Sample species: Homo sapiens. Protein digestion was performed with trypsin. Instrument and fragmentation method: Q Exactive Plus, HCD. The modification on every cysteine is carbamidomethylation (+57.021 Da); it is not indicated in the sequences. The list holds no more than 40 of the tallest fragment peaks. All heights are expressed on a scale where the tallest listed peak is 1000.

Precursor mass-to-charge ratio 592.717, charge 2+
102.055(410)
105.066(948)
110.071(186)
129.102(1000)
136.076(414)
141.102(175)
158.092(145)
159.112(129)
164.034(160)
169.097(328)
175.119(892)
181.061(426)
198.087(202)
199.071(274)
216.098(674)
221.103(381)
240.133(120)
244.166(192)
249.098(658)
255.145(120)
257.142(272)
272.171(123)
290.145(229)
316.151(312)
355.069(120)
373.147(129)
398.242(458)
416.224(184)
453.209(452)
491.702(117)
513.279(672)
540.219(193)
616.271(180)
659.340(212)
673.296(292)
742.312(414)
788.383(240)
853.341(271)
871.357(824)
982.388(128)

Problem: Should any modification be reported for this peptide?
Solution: Yes - phosphorylation on S4.

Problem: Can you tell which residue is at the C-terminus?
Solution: Arginine, symbol R.

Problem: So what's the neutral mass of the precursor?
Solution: It comes to 1183.419 Da, via (m/z − 1.00728) × 2.

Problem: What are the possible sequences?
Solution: SQES(ph)GYYDR (near certain)

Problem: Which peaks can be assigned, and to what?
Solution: 175.119 y_1; 871.357 y_7-H3PO4; 216.098 b_2; 453.209 y_3; 136.076 imm(Y); 742.312 y_6-H3PO4; 102.055 imm(E); 673.296 y_5; 199.071 b_2-NH3; 290.145 y_2; 198.087 b_2-H2O; 616.271 y_4; 158.092 y_1-NH3

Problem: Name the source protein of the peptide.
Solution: Matrin-3 (MATR3, P43243), residues 208 to 216.